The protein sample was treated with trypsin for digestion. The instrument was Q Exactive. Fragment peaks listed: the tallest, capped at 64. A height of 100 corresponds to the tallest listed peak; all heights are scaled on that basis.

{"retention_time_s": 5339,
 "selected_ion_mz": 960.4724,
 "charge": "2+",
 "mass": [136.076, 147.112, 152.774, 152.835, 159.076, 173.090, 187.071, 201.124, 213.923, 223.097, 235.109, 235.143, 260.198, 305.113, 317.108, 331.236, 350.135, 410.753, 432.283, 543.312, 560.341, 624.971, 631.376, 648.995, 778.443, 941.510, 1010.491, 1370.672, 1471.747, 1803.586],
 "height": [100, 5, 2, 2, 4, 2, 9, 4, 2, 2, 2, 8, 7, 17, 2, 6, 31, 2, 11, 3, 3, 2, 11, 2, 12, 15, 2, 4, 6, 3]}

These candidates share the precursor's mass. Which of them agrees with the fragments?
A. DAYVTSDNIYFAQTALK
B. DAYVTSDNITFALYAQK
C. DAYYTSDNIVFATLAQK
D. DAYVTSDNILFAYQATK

A. A count of matched b and y ions gives 11 for A, 6 for B, 6 for C and 6 for D.

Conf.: almost certain, 99%
What each peak is: immonium Y = 136.076; y1 = 147.112; a2 = 159.076; int. TA = 173.090; b2 = 187.071; int. VT = 201.124; int. AY = 235.109; y2 = 260.198; int. SDN = 317.108; y3 = 331.236; b3 = 350.135; y4 = 432.283; y5-NH3 = 543.312; y5 = 560.341; y6 = 631.376; y7 = 778.443; y8 = 941.510; y13 = 1471.747